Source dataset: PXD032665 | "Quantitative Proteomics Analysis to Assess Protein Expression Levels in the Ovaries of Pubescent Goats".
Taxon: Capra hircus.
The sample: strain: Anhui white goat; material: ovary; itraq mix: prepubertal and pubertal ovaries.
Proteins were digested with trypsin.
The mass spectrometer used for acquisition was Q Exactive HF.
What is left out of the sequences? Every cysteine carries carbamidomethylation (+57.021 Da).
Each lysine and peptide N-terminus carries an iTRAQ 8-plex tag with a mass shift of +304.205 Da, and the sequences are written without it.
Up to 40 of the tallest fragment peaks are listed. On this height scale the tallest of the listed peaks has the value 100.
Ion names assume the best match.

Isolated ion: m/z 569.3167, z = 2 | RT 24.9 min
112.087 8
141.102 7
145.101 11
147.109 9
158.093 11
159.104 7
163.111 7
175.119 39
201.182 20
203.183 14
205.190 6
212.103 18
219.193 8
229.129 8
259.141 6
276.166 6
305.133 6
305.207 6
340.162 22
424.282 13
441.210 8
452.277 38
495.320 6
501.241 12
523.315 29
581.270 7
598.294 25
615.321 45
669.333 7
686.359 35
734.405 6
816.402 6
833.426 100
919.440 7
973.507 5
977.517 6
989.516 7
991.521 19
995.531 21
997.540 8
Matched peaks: 175.119 y1; 276.166 y2; 615.321 y5; 686.359 y6; 452.277 b1; 523.315 b2; 734.405 b4; 158.093 y1-NH3; 259.141 y2-NH3; 501.241 y4-NH3; 598.294 y5-NH3; 669.333 y6-NH3; 424.282 a1; 495.320 a2; 212.103 PN internal; 340.162 PNQ internal; 441.210 PNQT internal; 112.087 imm. R-NH3
Rank 1: FAPNQTR
P(correct): 0.99
Modified residues: only the fixed ones | Calculated monoisotopic mass: 1136.6245 Da | Order taken from the database: P3-N4